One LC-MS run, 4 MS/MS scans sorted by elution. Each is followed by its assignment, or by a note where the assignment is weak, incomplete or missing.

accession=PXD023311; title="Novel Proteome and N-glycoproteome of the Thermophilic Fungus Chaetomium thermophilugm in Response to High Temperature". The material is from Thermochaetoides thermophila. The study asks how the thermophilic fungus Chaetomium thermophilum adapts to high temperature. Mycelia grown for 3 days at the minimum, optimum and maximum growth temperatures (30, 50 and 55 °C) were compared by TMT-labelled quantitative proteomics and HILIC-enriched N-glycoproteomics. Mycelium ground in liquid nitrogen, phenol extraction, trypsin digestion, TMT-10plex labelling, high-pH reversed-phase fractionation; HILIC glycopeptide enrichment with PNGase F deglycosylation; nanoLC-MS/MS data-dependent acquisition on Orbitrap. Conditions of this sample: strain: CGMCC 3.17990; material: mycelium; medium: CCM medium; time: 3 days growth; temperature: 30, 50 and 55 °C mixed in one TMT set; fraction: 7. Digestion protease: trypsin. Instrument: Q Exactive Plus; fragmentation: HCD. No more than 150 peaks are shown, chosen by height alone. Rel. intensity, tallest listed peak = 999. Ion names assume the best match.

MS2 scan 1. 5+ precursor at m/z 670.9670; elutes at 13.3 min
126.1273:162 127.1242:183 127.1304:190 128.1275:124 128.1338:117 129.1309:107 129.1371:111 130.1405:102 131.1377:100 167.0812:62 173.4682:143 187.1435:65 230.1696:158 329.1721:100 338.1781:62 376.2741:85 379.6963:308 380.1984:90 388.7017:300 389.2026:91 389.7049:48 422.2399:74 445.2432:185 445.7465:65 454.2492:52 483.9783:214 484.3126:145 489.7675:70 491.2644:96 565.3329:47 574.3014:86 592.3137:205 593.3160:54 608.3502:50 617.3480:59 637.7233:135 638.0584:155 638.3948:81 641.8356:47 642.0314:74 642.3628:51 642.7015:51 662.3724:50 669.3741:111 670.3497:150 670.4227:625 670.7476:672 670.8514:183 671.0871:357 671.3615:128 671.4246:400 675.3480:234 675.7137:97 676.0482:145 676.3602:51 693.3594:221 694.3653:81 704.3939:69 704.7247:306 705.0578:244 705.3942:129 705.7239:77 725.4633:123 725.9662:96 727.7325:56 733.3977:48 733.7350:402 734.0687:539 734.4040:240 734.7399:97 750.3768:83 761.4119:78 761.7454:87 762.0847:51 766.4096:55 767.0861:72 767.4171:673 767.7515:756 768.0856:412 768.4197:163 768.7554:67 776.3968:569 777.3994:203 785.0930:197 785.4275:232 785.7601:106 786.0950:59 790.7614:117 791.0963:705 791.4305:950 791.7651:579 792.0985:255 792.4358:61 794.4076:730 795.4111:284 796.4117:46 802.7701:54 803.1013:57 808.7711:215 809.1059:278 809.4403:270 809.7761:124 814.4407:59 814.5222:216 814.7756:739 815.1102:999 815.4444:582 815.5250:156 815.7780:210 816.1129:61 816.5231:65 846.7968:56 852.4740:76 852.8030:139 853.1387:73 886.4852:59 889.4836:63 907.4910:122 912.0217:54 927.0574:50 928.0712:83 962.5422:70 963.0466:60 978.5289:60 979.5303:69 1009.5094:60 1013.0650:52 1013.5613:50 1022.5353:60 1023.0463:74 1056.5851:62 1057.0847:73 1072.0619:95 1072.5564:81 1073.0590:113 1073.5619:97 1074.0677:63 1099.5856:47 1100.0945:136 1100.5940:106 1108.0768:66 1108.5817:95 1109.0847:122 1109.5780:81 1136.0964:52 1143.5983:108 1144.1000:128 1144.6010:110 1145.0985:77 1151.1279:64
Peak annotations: 376.2741 is y1 +K[+229.1629], 725.4633 is y6(2+), 483.9783 is y6(3+), 565.3329 is y8(3+) +ED, 912.0217 is y9(2+) +E, 608.3502 is y9(3+), 962.5422 is y10(2+) +T, 642.0314 is y10(3+), 1013.0650 is y11(2+) +T, 675.7137 is y11(3+), 1056.5851 is y12(2+) +S, 704.7247 is y12(3+), 1100.0945 is y13(2+) +S, 733.7350 is y13(3+), 767.4171 is y14(3+) +T, 791.0963 is y15(3+) +A, 814.7756 is y16(3+) +A, 852.4740 is y17(3+) +I, 491.2644 is b3 +[+229.1629]-SSS, 592.3137 is b4 +T, 693.3594 is b5 +T, 794.4076 is b6 +T, 907.4910 is b7 +I, 978.5289 is b8 +A, 574.3014 is b4-H2O, 675.3480 is b5-H2O, 776.3968 is b6-H2O, 889.4836 is b7-H2O, 766.4096 is a6, 230.1696 is intact tag, 126.1273 is reporter ion, 127.1242 is reporter ion, 127.1304 is reporter ion, 128.1275 is reporter ion, 128.1338 is reporter ion, 129.1309 is reporter ion, 129.1371 is reporter ion, 130.1405 is reporter ion, 131.1377 is reporter ion, 484.3126 is y6(3+) isotope, 593.3160 is b4 isotope, 642.3628 is y10(3+) isotope, 642.7015 is y10(3+) 2nd isotope, 676.0482 is y11(3+) isotope, 694.3653 is b5 isotope, 705.0578 is y12(3+) isotope, 705.3942 is y12(3+) 2nd isotope, 705.7239 is y12(3+) 3rd isotope, 725.9662 is y6(2+) isotope, 734.0687 is y13(3+) isotope, 734.4040 is y13(3+) 2nd isotope, 734.7399 is y13(3+) 3rd isotope, 767.7515 is y14(3+) isotope, 768.0856 is y14(3+) 2nd isotope, 768.4197 is y14(3+) 3rd isotope, 777.3994 is b6-H2O isotope, 791.4305 is y15(3+) isotope, 791.7651 is y15(3+) 2nd isotope, 792.0985 is y15(3+) 3rd isotope, 795.4111 is b6 isotope, 796.4117 is b6 2nd isotope, 815.1102 is y16(3+) isotope, 815.4444 is y16(3+) 2nd isotope, 815.7780 is y16(3+) 3rd isotope, 852.8030 is y17(3+) isotope, 853.1387 is y17(3+) 2nd isotope, 963.0466 is y10(2+) isotope, 979.5303 is b8 isotope, 1013.5613 is y11(2+) isotope, 1057.0847 is y12(2+) isotope, 1100.5940 is y13(2+) isotope
Proposed sequence: [+229.1629]-SSSTTTIAATSSTTEEDK[+229.1629]K[+229.1629]EETK[+229.1629] at M+2 (99%)
Modified residues: a TMT 6/10/11-plex tag on the N-terminus, a TMT 6/10/11-plex tag on K18, a TMT 6/10/11-plex tag on K19 and a TMT 6/10/11-plex tag on K23
From protein: Protein phosphatase 2C homolog 2 (CTHT_0050940, G0SD91)
Neutral mass: 3349.799 Da (M+2 peak)

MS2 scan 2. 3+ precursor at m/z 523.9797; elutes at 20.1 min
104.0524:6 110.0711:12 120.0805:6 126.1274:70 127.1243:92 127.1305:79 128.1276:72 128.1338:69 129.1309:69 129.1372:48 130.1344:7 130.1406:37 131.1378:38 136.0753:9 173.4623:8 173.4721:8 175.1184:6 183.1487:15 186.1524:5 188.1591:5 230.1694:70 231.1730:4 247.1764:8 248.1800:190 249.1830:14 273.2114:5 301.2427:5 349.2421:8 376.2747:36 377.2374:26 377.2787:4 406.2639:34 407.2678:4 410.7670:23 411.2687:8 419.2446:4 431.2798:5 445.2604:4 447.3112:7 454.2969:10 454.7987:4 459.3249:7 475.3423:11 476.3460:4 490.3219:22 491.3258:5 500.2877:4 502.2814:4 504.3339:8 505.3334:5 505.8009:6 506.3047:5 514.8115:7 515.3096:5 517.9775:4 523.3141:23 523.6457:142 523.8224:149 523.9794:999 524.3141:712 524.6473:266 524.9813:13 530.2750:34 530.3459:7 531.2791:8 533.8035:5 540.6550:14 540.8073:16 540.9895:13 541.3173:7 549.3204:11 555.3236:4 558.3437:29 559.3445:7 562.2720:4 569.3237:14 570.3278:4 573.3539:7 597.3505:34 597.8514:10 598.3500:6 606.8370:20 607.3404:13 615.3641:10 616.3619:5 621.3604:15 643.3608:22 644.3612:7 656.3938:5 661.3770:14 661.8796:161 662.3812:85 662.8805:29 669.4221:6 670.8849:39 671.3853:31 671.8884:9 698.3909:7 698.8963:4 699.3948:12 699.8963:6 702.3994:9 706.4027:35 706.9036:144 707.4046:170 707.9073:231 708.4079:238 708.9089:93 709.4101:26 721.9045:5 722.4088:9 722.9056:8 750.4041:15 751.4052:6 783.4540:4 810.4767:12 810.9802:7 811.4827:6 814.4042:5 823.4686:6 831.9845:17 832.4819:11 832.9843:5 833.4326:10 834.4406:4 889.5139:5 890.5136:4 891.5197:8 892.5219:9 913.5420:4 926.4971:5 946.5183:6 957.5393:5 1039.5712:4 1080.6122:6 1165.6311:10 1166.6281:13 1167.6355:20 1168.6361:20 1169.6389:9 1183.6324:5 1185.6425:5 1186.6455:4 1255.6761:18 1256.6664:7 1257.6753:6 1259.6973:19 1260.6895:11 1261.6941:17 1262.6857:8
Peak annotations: 376.2747 is y1 +K[+229.1629], 475.3423 is y2 +V, 669.4221 is y4 +GH, 913.5420 is y6 +PF, 505.8009 is y7(2+) +P, 445.2604 is b3 +[+229.1629]-ASG, 558.3437 is b4 +L, 273.2114 is a1, 530.3459 is a4, 523.3141 is prec(3+), 110.0711 is imm(H), 120.0805 is imm(F), 230.1694 is intact tag, 126.1274 is reporter ion, 127.1243 is reporter ion, 127.1305 is reporter ion, 128.1276 is reporter ion, 128.1338 is reporter ion, 129.1309 is reporter ion, 129.1372 is reporter ion, 130.1344 is reporter ion, 130.1406 is reporter ion, 131.1378 is reporter ion, 231.1730 is intact tag isotope, 377.2787 is y1 isotope, 476.3460 is y2 isotope, 506.3047 is y7(2+) isotope, 523.6457 is prec(3+) isotope, 523.9794 is prec(3+) 2nd isotope, 524.3141 is prec(3+) 3rd isotope, 559.3445 is b4 isotope
Proposed sequence: [+229.1629]-ASGLPPFGHVK[+229.1629] at M+2 (80%)
Neutral mass: 1568.917 Da (M+2 peak)

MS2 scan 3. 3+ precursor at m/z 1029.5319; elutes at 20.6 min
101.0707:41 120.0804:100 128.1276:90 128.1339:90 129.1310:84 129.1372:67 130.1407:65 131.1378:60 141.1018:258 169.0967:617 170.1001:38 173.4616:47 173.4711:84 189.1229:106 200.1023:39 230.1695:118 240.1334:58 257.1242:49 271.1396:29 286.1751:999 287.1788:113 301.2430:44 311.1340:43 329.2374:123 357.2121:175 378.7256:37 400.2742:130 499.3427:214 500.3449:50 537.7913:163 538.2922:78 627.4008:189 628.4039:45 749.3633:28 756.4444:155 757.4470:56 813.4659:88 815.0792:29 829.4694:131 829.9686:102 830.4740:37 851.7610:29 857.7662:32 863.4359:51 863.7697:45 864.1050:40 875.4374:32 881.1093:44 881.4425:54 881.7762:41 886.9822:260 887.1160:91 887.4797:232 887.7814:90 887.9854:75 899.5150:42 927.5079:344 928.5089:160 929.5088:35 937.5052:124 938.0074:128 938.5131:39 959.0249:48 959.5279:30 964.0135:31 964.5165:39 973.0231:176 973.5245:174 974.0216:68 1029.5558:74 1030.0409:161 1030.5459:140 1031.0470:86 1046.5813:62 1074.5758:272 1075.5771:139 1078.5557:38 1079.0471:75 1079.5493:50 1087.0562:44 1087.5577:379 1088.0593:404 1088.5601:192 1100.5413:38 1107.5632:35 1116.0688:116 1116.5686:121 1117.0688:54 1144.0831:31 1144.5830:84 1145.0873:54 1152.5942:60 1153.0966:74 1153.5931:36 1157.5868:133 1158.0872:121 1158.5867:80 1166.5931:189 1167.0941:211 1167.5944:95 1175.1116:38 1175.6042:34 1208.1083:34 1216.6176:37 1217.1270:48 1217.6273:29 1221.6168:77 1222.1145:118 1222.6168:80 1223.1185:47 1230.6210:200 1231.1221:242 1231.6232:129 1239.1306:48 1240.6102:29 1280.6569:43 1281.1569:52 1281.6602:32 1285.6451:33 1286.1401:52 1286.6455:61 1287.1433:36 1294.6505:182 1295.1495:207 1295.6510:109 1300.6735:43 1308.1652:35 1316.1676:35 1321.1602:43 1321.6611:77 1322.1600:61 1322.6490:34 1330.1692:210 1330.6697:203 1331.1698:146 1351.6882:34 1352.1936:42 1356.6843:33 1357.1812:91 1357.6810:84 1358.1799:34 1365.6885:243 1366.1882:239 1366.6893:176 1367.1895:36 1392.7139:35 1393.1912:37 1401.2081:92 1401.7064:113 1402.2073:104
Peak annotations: 189.1229 is y2 +AV, 286.1751 is y3 +P, 357.2121 is y4 +A, 329.2374 is b1 +[+229.1629]-V, 400.2742 is b2 +A, 499.3427 is b3 +V, 627.4008 is b4 +Q, 756.4444 is b5 +E, 813.4659 is b6 +G, 927.5079 is b7 +N, 1074.5758 is b8 +F, 1300.6735 is b10 +PE, 829.4694 is b11(2+) +K[+229.1629], 886.9822 is b12(2+) +D, 937.5052 is b13(2+) +T, 973.0231 is b14(2+) +A, 1087.5577 is b16(2+) +NN[+0.9840], 1116.0688 is b17(2+) +G, 1166.5931 is b18(2+) +T, 1230.6210 is b19(2+) +Q, 1294.6505 is b20(2+) +Q, 1330.1692 is b21(2+) +A, 1365.6885 is b22(2+) +A, 1401.2081 is b23(2+) +A, 964.0135 is b14-H2O(2+), 1078.5557 is b16-H2O(2+), 1079.0471 is b16-NH3(2+), 1107.5632 is b17-NH3(2+), 1157.5868 is b18-H2O(2+), 1221.6168 is b19-H2O(2+), 1285.6451 is b20-H2O(2+), 1321.1602 is b21-H2O(2+), 1321.6611 is b21-NH3(2+), 1356.6843 is b22-H2O(2+), 1357.1812 is b22-NH3(2+), 301.2430 is a1, 899.5150 is a7, 1046.5813 is a8, 141.1018 is int. AP-CO, 169.0967 is int. AP, 200.1023 is int. QA, 240.1334 is int. AAP, 257.1242 is int. QQ, 271.1396 is int. QAA, 101.0707 is imm(Q), 120.0804 is imm(F), 230.1695 is intact tag, 128.1276 is reporter ion, 128.1339 is reporter ion, 129.1310 is reporter ion, 129.1372 is reporter ion, 130.1407 is reporter ion, 131.1378 is reporter ion, 170.1001 is int. AP isotope, 287.1788 is y3 isotope, 500.3449 is b3 isotope, 628.4039 is b4 isotope, 757.4470 is b5 isotope, 829.9686 is b11(2+) isotope, 830.4740 is b11(2+) 2nd isotope, 887.4797 is b12(2+) isotope, 887.9854 is b12(2+) 2nd isotope, 928.5089 is b7 isotope, 929.5088 is b7 2nd isotope, 938.0074 is b13(2+) isotope, 938.5131 is b13(2+) 2nd isotope, 964.5165 is b14-H2O(2+) isotope, 973.5245 is b14(2+) isotope, 974.0216 is b14(2+) 2nd isotope, 1075.5771 is b8 isotope, 1079.5493 is b16-NH3(2+) isotope, 1088.0593 is b16(2+) isotope, 1088.5601 is b16(2+) 2nd isotope, 1116.5686 is b17(2+) isotope, 1117.0688 is b17(2+) 2nd isotope, 1158.0872 is b18-H2O(2+) isotope, 1158.5867 is b18-H2O(2+) 2nd isotope, 1167.0941 is b18(2+) isotope, 1167.5944 is b18(2+) 2nd isotope, 1222.1145 is b19-H2O(2+) isotope, 1222.6168 is b19-H2O(2+) 2nd isotope, 1223.1185 is b19-H2O(2+) 3rd isotope, 1231.1221 is b19(2+) isotope, 1231.6232 is b19(2+) 2nd isotope, 1286.1401 is b20-H2O(2+) isotope, 1286.6455 is b20-H2O(2+) 2nd isotope, 1287.1433 is b20-H2O(2+) 3rd isotope, 1295.1495 is b20(2+) isotope, 1295.6510 is b20(2+) 2nd isotope, 1322.1600 is b21-NH3(2+) isotope, 1330.6697 is b21(2+) isotope, 1331.1698 is b21(2+) 2nd isotope, 1357.6810 is b22-NH3(2+) isotope, 1358.1799 is b22-NH3(2+) 2nd isotope, 1366.1882 is b22(2+) isotope, 1366.6893 is b22(2+) 2nd isotope, 1367.1895 is b22(2+) 3rd isotope, 1401.7064 is b23(2+) isotope, 1402.2073 is b23(2+) 2nd isotope
Proposed sequence: [+229.1629]-VAVQEGNFPEK[+229.1629]DTANN[+0.9840]GTQQAAAPAV (90%); else [+229.1629]-VAVQEGNFPEK[+229.1629]DTAN[+0.9840]NGTQQAAAPAV (10%)
Modified residues: a TMT 6/10/11-plex tag on the N-terminus, a TMT 6/10/11-plex tag on K11 and deamidation on N16
From protein: Uncharacterized protein (CTHT_0013550, G0S1G8)
Neutral mass: 3085.574 Da

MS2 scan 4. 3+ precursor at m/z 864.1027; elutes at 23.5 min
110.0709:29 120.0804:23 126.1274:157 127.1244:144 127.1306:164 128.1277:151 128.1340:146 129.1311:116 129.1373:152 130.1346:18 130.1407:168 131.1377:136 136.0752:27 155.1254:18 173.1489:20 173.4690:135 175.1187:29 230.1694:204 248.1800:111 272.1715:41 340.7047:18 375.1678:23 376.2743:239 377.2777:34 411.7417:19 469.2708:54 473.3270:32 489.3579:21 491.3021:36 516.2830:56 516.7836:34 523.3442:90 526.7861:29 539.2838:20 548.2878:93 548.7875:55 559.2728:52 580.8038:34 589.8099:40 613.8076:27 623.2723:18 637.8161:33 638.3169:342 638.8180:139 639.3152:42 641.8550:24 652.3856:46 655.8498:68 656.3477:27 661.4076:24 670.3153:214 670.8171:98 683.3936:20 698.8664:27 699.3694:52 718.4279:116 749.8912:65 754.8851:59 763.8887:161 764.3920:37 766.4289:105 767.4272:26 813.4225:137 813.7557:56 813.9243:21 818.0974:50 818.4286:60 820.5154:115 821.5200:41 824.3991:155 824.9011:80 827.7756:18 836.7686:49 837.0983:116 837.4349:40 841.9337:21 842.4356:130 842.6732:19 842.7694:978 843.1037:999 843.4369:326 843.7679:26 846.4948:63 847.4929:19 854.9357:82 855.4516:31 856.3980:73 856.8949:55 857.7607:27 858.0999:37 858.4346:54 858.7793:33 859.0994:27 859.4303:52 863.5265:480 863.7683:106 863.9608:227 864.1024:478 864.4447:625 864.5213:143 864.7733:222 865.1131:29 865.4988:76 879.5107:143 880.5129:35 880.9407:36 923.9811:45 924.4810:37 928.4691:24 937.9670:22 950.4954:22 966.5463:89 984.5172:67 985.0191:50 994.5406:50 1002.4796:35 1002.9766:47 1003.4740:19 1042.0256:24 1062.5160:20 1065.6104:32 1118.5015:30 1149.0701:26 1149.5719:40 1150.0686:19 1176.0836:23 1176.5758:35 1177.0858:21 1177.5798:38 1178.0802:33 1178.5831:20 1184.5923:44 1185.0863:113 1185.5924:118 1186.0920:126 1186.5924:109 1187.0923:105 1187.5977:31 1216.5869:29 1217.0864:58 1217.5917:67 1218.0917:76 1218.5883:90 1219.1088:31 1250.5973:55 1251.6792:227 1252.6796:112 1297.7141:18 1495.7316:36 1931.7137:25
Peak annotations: 376.2743 is y1 +K[+229.1629], 523.3442 is y2 +F, 652.3856 is y3 +E, 766.4289 is y4 +N, 879.5107 is y5 +I, 994.5406 is y6 +D, 1251.6792 is y9 +GSL, 1495.7316 is y11 +EN[+0.9840], 984.5172 is y13(2+) +K[+229.1629]D, 1042.0256 is y14(2+) +D, 623.2723 is b3 +[+229.1629]-M[+15.9949]MD, 548.2878 is b5(2+) +K[+229.1629]D, 670.3153 is b7(2+) +EN[+0.9840], 856.3980 is b11(2+), 559.2728 is b3-CH4SO, 842.7694 is prec-CH4SO(3+), 864.1024 is prec(3+), 120.0804 is imm(F), 230.1694 is intact tag, 126.1274 is reporter ion, 127.1244 is reporter ion, 127.1306 is reporter ion, 128.1277 is reporter ion, 128.1340 is reporter ion, 129.1311 is reporter ion, 129.1373 is reporter ion, 130.1346 is reporter ion, 130.1407 is reporter ion, 131.1377 is reporter ion, 377.2777 is y1 isotope, 548.7875 is b5(2+) isotope, 670.8171 is b7(2+) isotope, 767.4272 is y4 isotope, 843.1037 is prec-CH4SO(3+) isotope, 843.4369 is prec-CH4SO(3+) 2nd isotope, 843.7679 is prec-CH4SO(3+) 3rd isotope, 856.8949 is b11(2+) isotope, 864.4447 is prec(3+) isotope, 864.7733 is prec(3+) 2nd isotope, 865.1131 is prec(3+) 3rd isotope, 880.5129 is y5 isotope, 985.0191 is y13(2+) isotope, 1252.6796 is y9 isotope
Proposed sequence: [+229.1629]-M[+15.9949]MDK[+229.1629]DEN[+0.9840]GSLDINEFK[+229.1629] (75%); else [+229.1629]-MM[+15.9949]DK[+229.1629]DEN[+0.9840]GSLDINEFK[+229.1629] (25%)
From protein: Calcium-binding protein NCS-1 (CTHT_0030160, G0S3P8)
Neutral mass: 2589.286 Da